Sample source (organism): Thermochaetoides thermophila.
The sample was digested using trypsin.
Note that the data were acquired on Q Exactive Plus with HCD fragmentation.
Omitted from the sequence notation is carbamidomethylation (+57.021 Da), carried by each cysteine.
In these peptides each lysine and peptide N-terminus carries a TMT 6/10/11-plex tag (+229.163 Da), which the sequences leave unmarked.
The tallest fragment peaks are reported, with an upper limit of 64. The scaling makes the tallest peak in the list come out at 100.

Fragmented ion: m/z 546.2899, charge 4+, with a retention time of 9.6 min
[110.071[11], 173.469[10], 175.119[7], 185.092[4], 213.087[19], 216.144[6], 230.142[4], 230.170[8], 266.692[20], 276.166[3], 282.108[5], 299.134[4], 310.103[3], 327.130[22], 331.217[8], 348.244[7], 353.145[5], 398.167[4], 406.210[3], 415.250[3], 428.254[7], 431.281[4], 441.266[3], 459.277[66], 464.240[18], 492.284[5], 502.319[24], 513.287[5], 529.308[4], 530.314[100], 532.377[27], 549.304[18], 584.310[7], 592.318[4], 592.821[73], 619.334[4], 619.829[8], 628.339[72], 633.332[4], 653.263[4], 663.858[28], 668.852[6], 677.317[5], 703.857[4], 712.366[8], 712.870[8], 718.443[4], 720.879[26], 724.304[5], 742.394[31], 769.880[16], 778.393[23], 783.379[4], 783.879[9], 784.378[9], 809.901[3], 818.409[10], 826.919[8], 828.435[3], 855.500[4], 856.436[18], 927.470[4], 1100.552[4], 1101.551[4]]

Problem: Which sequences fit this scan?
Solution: TQAPDNAASNQHADKR 0.99

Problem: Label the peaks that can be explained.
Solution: 110.071 = imm. H, 175.119 = y_1, 185.092 = int PD-CO, 213.087 = int PD, 230.170 = tag ion, 266.692 = y_2^2, 327.130 = int PDN, 331.217 = b_1, 398.167 = int APDN, 428.254 = y_5^2, 431.281 = a_2, 441.266 = b_2-H2O, 459.277 = b_2, 492.284 = y_6^2, 502.319 = a_3, 513.287 = b_3-NH3, 530.314 = b_3, 532.377 = y_2, 549.304 = y_7^2, 584.310 = y_8-NH3^2, 592.821 = y_8^2, 619.334 = y_9-H2O^2, 619.829 = y_9-NH3^2, 628.339 = y_9^2, 663.858 = y_10^2, 712.366 = y_11-NH3^2, 712.870 = y_11-NH3^2 isotope, 718.443 = y_4, 720.879 = y_11^2, 742.394 = b_5, 769.880 = y_12-NH3^2, 778.393 = y_12^2, 818.409 = y_13-NH3^2, 826.919 = y_13^2, 855.500 = y_5, 856.436 = b_6, 927.470 = b_7